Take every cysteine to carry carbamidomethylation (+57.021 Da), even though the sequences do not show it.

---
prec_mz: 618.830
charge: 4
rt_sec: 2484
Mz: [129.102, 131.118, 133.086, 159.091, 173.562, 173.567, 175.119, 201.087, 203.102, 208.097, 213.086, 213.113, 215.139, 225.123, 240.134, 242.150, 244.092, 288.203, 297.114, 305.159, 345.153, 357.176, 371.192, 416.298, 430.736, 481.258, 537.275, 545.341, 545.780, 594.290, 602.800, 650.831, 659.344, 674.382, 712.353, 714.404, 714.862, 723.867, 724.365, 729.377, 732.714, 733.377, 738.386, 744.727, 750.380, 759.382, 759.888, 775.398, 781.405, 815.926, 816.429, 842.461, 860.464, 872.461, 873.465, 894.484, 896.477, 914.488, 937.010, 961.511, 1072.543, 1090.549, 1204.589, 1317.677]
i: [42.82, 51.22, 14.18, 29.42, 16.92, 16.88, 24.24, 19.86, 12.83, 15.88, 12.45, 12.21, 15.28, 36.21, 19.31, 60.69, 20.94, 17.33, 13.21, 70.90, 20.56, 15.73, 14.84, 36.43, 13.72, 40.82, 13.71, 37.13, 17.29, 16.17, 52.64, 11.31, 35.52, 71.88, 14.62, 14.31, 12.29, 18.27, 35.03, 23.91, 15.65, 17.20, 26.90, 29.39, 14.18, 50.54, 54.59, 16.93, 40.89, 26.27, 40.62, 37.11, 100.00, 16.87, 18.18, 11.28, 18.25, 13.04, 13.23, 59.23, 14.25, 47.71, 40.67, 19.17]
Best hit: LQETEKIIAELNETWEEKLR - near certain, 99%
Modified residues: none
Calculated monoisotopic mass: 2471.2908 Da
Intensity explained: 65%
Backbone bonds with an ion: 16 of 19
Source protein: Kinesin-like protein KIF1C (KIF1C, O43896)
Position in protein: 444-463
Protein's organism: Homo sapiens
Precursor neutral mass: 2471.291 Da
Residues whose order the peaks leave open: L1-Q2, T4-K6
Fragment ions: 159.09 imm W; 175.12 y1; 201.09 int. AE; 225.12 b2-NH3; 242.15 b2; 244.09 int. NE; 288.20 y2; 357.18 int. ELN; 371.19 b3; 416.30 y3; 430.74 y6^2; 481.26 y7^2; 545.34 y4; 545.78 y8^2; 594.29 y9-NH3^2; 602.80 y9^2; 650.83 y10-NH3^2; 659.34 y10^2; 674.38 y5; 712.35 b6-NH3; 714.86 y11-H2O^2; 723.87 y11^2; 729.38 b6; 750.38 y12-H2O^2; 759.38 y12^2; 759.89 y12^2 13C; 815.93 y13^2; 816.43 y13^2 13C; 842.46 b7; 860.46 y6; 872.46 y14^2; 961.51 y7; 1072.54 y8-H2O; 1090.55 y8; 1204.59 y9; 1317.68 y10

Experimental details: Proteolysis: trypsin. The measurements were made on Orbitrap Fusion.